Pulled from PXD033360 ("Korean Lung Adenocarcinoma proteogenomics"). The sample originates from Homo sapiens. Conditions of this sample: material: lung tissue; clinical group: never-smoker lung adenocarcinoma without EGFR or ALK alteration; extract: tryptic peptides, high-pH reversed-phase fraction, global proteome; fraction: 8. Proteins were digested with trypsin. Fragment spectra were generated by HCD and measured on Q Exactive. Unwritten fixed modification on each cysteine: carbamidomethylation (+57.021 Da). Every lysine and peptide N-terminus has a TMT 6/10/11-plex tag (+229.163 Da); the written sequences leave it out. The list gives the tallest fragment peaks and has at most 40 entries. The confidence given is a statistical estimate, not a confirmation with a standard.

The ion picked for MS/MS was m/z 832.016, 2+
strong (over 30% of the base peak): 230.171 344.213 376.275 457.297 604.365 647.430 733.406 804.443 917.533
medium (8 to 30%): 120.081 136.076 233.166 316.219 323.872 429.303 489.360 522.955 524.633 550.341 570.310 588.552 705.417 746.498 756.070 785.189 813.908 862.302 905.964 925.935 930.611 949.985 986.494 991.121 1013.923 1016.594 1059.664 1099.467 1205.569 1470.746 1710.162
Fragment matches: 376.28 y(1) +K; 489.36 y(2) +L; 647.43 y(4) +GT; 746.50 y(5) +V; 930.61 y(7) +AL; 1059.66 y(8) +E; 344.21 b(1) +N; 457.30 b(2) +L; 604.37 b(3) +F; 733.41 b(4) +E; 804.44 b(5) +A; 917.53 b(6) +L; 1016.59 b(7) +V; 316.22 a(1); 429.30 a(2); 705.42 a(4); 120.08 imm F; 230.17 cleaved tag
Candidates: {"NLFEALVGTLK": "confident"}
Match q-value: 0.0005
Source protein: Costars family protein ABRACL (ABRACL, Q9P1F3)
Taxon: Homo sapiens
Cleavage: one end was not made by the enzyme
Residues whose order the peaks leave open: G8-T9